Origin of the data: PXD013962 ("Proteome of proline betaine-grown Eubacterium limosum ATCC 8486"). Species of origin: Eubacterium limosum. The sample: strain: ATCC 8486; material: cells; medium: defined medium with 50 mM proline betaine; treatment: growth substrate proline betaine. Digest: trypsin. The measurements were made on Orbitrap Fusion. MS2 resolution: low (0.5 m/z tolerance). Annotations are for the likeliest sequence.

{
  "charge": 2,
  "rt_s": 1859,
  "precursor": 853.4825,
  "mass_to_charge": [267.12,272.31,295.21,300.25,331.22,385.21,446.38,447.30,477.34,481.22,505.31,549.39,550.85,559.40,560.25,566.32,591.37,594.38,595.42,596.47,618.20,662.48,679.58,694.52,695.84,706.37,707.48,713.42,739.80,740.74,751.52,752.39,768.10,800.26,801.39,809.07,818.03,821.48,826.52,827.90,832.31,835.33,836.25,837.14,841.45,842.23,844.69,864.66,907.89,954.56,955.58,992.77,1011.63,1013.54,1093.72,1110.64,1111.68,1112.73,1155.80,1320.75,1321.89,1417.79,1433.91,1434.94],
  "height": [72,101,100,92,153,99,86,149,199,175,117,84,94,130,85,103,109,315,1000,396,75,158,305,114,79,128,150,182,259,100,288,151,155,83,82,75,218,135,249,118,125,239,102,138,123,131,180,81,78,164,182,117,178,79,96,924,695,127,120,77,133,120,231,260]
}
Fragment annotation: 272.31 is y2 +PR, 385.21 is y3 +I, 595.42 is y5 +PI, 694.52 is y6 +V, 751.52 is y7 +G, 864.66 is y8 +L, 992.77 is y9 +Q, 1155.80 is y10 +Y, 768.10 is y13++ +HEL, 713.42 is b6, 841.45 is b7 +Q, 954.56 is b8 +L, 1011.63 is b9 +G, 1110.64 is b10 +V, 1320.75 is b12 +PI, 1433.91 is b13 +I, 1093.72 is b10-NH3, 596.47 is y5 M+1, 752.39 is y7 M+1, 1111.68 is b10 M+1, 1434.94 is b13 M+1
Candidate peptides:
* VAHELYQLGVPIIPR selected as M+1 (strong)
PTMs: none | Molecular formula: C80H129N21O20 | Explained intensity: 48% | Residues the ladder does not order: V1-A2, H3-L5, P11-I12, P14-R15